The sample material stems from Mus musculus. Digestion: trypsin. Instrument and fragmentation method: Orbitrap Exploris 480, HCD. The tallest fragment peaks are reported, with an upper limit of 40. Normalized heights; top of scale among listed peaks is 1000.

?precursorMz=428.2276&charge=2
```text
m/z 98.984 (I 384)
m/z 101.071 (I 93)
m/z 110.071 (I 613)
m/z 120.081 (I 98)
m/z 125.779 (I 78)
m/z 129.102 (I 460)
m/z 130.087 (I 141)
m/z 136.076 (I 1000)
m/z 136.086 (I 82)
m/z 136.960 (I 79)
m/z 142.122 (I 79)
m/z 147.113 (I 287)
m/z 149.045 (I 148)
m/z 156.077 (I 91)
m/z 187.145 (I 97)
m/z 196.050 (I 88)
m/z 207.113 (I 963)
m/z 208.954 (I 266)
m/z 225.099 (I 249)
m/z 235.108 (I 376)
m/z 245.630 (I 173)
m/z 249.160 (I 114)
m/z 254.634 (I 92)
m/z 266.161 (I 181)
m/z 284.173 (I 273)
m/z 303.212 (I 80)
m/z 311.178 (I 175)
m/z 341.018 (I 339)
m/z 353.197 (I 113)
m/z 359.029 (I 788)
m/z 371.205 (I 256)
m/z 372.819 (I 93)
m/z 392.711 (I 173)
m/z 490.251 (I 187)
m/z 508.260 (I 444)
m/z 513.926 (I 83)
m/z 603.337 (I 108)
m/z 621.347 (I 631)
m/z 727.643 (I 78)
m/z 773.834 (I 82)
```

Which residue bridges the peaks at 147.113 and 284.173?
With a residue mass of 137.059, histidine (H) matches the gap of 137.060.

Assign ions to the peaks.
110.071 imm(H), 129.102 y1-H2O, 130.087 y1-NH3, 136.076 imm(Y), 147.113 y1, 207.113 a2, 225.099 int(HS), 235.108 b2, 245.630 y4-H2O++, 254.634 y4++, 266.161 y2-H2O, 284.173 y2, 311.178 y5++, 353.197 y3-H2O, 371.205 y3, 392.711 y6++, 490.251 y4-H2O, 508.260 y4, 603.337 y5-H2O, 621.347 y5

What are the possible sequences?
AYLHSHK - near certain

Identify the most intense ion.
You are looking at imm(Y) at m/z 136.076, which corresponds to the immonium ion of tyrosine.

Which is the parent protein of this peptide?
Ras GTPase-activating-like protein IQGAP1 (Iqgap1, Q9JKF1), residues 800 to 806.

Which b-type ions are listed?
b2.

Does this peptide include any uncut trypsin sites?
It has none.